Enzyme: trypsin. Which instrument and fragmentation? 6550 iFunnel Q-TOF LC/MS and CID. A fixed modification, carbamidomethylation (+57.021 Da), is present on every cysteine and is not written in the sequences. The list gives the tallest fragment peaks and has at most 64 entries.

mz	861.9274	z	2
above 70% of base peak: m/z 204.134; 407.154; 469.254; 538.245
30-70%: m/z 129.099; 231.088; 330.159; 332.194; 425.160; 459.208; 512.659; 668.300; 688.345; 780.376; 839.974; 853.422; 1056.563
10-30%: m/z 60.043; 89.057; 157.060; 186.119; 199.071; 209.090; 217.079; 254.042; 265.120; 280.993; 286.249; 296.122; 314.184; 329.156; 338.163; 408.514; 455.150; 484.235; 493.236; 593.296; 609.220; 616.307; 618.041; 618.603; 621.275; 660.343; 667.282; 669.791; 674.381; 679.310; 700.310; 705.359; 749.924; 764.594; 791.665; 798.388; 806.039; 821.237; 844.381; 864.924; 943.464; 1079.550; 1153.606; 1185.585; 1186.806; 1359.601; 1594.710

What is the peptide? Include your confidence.
[Gln->pyro-Glu]-QPSELELQQAFHQGK
Chance of being right: 99%

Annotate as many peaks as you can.
imm S = 60.043; y1-H2O = 129.099; SE-H2O internal = 199.071; y2 = 204.134; b2 = 209.090; SE internal = 217.079; b3 = 296.122; y3 = 332.194; b4-H2O = 407.154; b4 = 425.160; SELE internal = 459.208; y4 = 469.254; b5 = 538.245; y10++ = 593.296; y5 = 616.307; b6 = 667.282; y12-H2O++ = 705.359; b7 = 780.376; y7-NH3 = 798.388; prec-NH3++ = 853.422; y8 = 943.464; y9 = 1056.563; y10 = 1185.585